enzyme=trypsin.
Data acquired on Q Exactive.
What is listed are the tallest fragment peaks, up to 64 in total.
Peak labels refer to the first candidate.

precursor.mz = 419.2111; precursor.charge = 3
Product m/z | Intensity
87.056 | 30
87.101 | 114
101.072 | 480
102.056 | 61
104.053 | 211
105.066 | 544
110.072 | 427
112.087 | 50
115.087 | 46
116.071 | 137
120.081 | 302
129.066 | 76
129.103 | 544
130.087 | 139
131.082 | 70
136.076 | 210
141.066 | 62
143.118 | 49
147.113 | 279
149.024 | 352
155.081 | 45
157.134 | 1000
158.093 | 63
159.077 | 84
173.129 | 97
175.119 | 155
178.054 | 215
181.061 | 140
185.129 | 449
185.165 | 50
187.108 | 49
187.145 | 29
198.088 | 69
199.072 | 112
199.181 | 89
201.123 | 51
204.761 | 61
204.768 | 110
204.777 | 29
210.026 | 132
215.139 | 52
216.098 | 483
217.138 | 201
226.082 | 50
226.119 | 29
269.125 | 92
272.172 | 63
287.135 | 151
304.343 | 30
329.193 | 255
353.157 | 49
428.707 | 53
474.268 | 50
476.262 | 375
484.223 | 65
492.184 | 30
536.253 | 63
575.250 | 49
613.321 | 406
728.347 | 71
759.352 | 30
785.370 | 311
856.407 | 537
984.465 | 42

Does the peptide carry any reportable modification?
No modification to report.

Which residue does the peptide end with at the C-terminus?
P = proline.

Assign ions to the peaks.
imm. Q 101.072
imm. H 110.072
imm. R-NH3 112.087
y1 116.071
imm. F 120.081
internal AG 129.066
internal AS-CO 131.082
internal AS-H2O 141.066
a2 157.134
internal AS 159.077
b2 185.129
internal SQ-H2O 198.088
internal SQ 216.098
internal ASQ-H2O 269.125
y2 272.172
internal ASQ 287.135
y3 329.193
y8++ 428.707
y4 476.262
y10++ 536.253
y5 613.321
y6 728.347
y7 785.370
y8 856.407

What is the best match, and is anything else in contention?
- LASQAGDHFGRP (confidence 99%)

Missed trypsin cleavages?
None present.

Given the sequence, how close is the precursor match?
The error is +0.7 ppm, given a calculated m/z of 419.2108.

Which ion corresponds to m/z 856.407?
The annotation at m/z 856.407 is y8, which stands for the last 8 residues (AGDHFGRP), charge 1+.